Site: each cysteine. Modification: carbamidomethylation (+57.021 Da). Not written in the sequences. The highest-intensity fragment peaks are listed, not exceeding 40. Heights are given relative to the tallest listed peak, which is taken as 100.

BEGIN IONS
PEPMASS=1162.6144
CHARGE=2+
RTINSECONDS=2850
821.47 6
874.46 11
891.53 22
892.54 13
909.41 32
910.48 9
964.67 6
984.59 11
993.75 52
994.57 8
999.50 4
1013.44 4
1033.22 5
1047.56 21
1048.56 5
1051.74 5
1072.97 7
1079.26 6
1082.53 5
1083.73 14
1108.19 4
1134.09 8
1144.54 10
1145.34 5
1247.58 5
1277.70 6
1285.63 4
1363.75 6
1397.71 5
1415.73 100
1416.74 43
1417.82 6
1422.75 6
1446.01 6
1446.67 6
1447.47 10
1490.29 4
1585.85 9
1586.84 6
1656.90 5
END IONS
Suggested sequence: ASGPGLNAAGIPASLPVEFTIDAR - strong
Theoretical neutral mass: 2323.2172 Da
Precursor error: -1.3 ppm
Backbone bonds with an ion: 6 of 23
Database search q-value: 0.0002
Species: Equus caballus
Measured neutral mass: 2323.214 Da
Labelled peaks: 891.53: b11-H2O+; 909.41: b11+; 910.48: b11+ 13C; 1047.56: y9+; 1048.56: y9+ 13C; 1083.73: y22++; 1247.58: y11+; 1277.70: b15+; 1397.71: y13-H2O+; 1415.73: y13+; 1416.74: y13+ 13C; 1585.85: y15+; 1586.84: y15+ 13C; 1656.90: y16+

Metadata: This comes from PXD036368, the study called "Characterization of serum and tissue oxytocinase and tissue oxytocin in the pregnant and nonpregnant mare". This sample is of Equus caballus origin. Peptides were generated by digestion with trypsin. Instrument of acquisition: Orbitrap Fusion. The fragment scans are low resolution (about ±0.5 m/z).